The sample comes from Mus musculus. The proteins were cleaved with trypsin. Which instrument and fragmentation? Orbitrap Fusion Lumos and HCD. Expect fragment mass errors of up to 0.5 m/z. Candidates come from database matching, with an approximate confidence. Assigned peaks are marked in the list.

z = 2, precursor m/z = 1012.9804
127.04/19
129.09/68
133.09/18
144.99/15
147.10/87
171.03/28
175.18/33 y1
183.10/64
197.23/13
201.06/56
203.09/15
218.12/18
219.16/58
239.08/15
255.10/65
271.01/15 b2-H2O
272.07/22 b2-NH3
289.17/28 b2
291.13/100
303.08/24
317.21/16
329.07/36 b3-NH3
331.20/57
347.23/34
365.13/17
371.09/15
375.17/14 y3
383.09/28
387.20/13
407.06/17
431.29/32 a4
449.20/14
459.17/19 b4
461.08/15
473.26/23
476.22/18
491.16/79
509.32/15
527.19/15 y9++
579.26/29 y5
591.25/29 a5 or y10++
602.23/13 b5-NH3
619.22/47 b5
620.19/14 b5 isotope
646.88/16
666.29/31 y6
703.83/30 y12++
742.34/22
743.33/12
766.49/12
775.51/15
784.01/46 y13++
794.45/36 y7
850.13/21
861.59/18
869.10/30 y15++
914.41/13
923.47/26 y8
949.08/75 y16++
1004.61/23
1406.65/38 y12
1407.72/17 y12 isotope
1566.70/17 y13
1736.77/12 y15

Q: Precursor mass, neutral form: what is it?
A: With 1.00728 as the proton mass, (m/z − 1.00728) × 2 = 2023.946 Da.

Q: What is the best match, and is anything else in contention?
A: KC[+57.0215]GIC[+57.0215]PQEEEKSGFSLR (99%)

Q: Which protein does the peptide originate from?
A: SPOC domain-containing protein 1 (Spocd1, B1ASB6), residues 106 to 122.

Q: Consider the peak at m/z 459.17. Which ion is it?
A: m/z 459.17 is due to b4, that is, the first 4 residues (KCGI), charge 1+.